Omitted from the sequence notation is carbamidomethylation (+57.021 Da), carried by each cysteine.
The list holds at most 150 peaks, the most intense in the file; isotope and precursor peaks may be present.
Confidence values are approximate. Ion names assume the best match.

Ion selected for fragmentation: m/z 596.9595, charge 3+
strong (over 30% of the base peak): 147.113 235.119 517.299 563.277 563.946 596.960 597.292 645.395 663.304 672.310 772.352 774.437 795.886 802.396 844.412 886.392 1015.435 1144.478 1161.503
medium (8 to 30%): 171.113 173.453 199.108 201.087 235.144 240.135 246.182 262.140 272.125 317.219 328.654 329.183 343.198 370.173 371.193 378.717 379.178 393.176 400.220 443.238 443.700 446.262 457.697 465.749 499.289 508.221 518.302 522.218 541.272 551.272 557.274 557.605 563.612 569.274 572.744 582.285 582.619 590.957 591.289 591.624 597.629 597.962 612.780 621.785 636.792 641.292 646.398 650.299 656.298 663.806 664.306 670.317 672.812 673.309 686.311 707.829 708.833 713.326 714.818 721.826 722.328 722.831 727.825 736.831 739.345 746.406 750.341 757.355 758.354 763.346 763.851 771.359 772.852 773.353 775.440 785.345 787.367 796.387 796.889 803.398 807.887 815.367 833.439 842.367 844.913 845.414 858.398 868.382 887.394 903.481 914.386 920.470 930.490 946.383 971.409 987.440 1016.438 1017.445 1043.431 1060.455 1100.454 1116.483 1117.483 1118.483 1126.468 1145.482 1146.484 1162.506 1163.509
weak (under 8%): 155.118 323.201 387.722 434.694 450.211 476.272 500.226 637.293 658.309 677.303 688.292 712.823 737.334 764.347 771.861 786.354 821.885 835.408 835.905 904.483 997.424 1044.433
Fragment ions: y1 (147.11) | y2 (246.18) | y3 (317.22) | y4 (446.26) | y5 (517.30) | y6 (645.40) | y6(2+) (323.20) | y7 (774.44) | y7(2+) (387.72) | y8 (903.48) | y14(2+) (795.89) | y15(2+) (844.41) | y15(3+) (563.28) | b2 (199.11) | b5 (541.27) | b6 (670.32) | b7 (757.36) | b7(2+) (379.18) | b8 (886.39) | b8(2+) (443.70) | b9 (1015.44) | b9(2+) (508.22) | b10 (1144.48) | b10(2+) (572.74) | b11(2+) (636.79) | b12(2+) (672.31) | b13(2+) (736.83) | b14(2+) (772.35) | b15(2+) (821.89) | y5-18 (499.29) | y7-18(2+) (378.72) | y8-18(2+) (443.24) | y10-18(2+) (551.27) | y14-17(2+) (787.37) | y15-18(2+) (835.41) | b7-18 (739.35) | b7-18(2+) (370.17) | b8-18 (868.38) | b8-18(2+) (434.69) | b9-18 (997.42) | b10-18 (1126.47) | b12-18(2+) (663.30) | b13-18(2+) (727.83) | b14-18(2+) (763.35) | a2 (171.11) | a8 (858.40) | a9 (987.44) | a10 (1116.48) | precursor-18(3+) (590.96) | precursor(3+) (596.96) | int AE (201.09) | int AEA (272.13) | int EKA (329.18) | int AEAV (371.19) | int KAEA (400.22) | int PGREES (656.30) | y5 iso1 (518.30) | y15(3+) iso1 (563.61) | y15(3+) iso2 (563.95) | precursor-18(3+) iso1 (591.29) | precursor-18(3+) iso2 (591.62) | precursor(3+) iso1 (597.29) | precursor(3+) iso2 (597.63) | precursor(3+) iso3 (597.96) | b11(2+) iso1 (637.29) | y6 iso1 (646.40) | b12-18(2+) iso1 (663.81) | b12-18(2+) iso2 (664.31) | b12(2+) iso1 (672.81) | b12(2+) iso2 (673.31) | b13(2+) iso1 (737.33) | b7 iso1 (758.35) | b14-18(2+) iso1 (763.85) | b14-18(2+) iso2 (764.35) | b14(2+) iso1 (772.85) | b14(2+) iso2 (773.35) | y7 iso1 (775.44) | y14(2+) iso1 (796.39) | y14(2+) iso2 (796.89) | y15-18(2+) iso1 (835.91) | y15(2+) iso1 (844.91) | y15(2+) iso2 (845.41) | b8 iso1 (887.39) | y8 iso1 (904.48) | b9 iso1 (1016.44) | b9 iso2 (1017.45) | a10 iso1 (1117.48) | a10 iso2 (1118.48) | b10 iso1 (1145.48) | b10 iso2 (1146.48)
Top hit: TPGREESEEEKAEAVK (99%)
Molecular formula: C73H121N21O31
Theoretical neutral mass: 1787.8537 Da
Error: +1.6 ppm
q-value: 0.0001
Organism: Fusobacterium nucleatum
Precursor neutral mass: 1787.857 Da

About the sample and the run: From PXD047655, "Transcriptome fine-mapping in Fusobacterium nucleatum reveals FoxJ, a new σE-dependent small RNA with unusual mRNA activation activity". The sample is from Fusobacterium nucleatum subsp. nucleatum ATCC 23726. Sample conditions: strain: ATCC 23726; material: cells; genome: NZ_CP028109.1. Digestion of the proteins employed trypsin. Measured on Orbitrap Fusion (HCD).